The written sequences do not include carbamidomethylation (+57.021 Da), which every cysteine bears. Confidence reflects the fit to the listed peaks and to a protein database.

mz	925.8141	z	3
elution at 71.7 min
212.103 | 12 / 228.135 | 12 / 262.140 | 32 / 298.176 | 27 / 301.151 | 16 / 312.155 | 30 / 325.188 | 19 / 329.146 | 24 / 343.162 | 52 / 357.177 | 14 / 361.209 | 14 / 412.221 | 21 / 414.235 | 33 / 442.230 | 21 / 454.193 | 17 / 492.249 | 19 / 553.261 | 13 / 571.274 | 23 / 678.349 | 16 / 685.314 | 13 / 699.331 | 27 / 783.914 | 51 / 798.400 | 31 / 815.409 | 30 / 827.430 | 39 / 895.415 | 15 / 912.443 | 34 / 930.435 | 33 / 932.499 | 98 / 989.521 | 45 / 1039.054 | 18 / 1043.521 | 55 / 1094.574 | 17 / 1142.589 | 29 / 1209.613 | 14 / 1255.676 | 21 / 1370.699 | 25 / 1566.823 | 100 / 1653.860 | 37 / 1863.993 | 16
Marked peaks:
* 262.140 = y2
* 361.209 = y3
* 492.249 = y4
* 678.349 = y6
* 815.409 = y7
* 930.435 = y8
* 1043.521 = y9
* 1142.589 = y10
* 1255.676 = y11
* 1370.699 = y12
* 1566.823 = y14
* 783.914 = y14(2+)
* 1653.860 = y15
* 827.430 = y15(2+)
* 1863.993 = y17
* 932.499 = y17(2+)
* 989.521 = y18(2+)
* 1039.054 = y19(2+)
* 228.135 = b3
* 343.162 = b4
* 442.230 = b5
* 571.274 = b6
* 699.331 = b7
* 798.400 = b8
* 912.443 = b9
* 1209.613 = b12
* 1094.574 = y20-NH3(2+)
* 553.261 = b6-H2O
* 895.415 = b9-NH3
* 414.235 = a5
* 212.103 = NP internal
* 298.176 = PLS internal
* 312.155 = PVD internal
* 325.188 = NPL internal
* 329.146 = GGDV internal
* 357.177 = VEQ internal
* 412.221 = NPLS internal
Rank 1: LGGDVEQVNPLSPVDLVIDHSVMVDK
Confidence: 99%
PTMs: none; Theoretical neutral mass: 2774.4160 Da; Mass error: +1.6 ppm; Intensity explained: 96%; Cleavages seen: 19 of 25; Source protein: Aconitate hydratase (acnA, A0A6L9JSY9); Protein positions: 110-135; Protein's organism: Photorhabdus laumondii; Observed mass: 2774.420 Da; Stretches of unproven order: L1-G3, P10-L11, P13-V14, S21-V22, D25-K26

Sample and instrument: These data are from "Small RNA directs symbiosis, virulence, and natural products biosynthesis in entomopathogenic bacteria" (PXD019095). Origin (species): Photorhabdus laumondii. The protein sample was treated with trypsin for digestion. Spectra were acquired on Q Exactive.